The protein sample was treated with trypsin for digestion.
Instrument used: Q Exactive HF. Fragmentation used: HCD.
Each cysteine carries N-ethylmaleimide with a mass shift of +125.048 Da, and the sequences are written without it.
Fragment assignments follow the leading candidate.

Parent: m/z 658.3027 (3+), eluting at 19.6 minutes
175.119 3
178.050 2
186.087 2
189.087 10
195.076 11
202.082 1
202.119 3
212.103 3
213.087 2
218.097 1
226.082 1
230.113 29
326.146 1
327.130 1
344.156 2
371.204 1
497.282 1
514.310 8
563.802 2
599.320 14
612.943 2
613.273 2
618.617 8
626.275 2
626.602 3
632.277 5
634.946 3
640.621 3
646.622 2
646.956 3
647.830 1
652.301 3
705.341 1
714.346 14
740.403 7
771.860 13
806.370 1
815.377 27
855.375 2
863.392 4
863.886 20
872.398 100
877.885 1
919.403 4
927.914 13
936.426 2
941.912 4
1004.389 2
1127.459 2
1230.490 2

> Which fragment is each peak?
872.398 y14++, 230.113 b2, 815.377 y13++, 863.886 y14-NH3++, 714.346 y11++, 599.320 y9++, 771.860 y12++, 927.914 y15-NH3++, 514.310 y3, 740.403 y5, 863.392 y14-H2O++, 202.119 a2, 212.103 b2-H2O, 652.301 prec-H2O+++, 175.119 y1, 563.802 y8++, 936.426 y15++, 344.156 b3, 213.087 b2-NH3, 806.370 y13-H2O++, 326.146 b3-H2O, 705.341 y11-H2O++, 647.830 y10-H2O++, 202.082 int. NS, 327.130 b3-NH3, 497.282 y3-NH3

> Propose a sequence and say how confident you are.
TQNSDDDATREPEPK(gg)R
Match probability: 0.99
Could also be: -

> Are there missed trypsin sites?
No cut occurred after R10, so the count is 1.

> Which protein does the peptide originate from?
Proteasomal ubiquitin receptor ADRM1 homolog (rpn-13, Q09289), residues 348 to 363.

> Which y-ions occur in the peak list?
y1, y3, y5, y8, y9, y11, y12, y13, y14 and y15.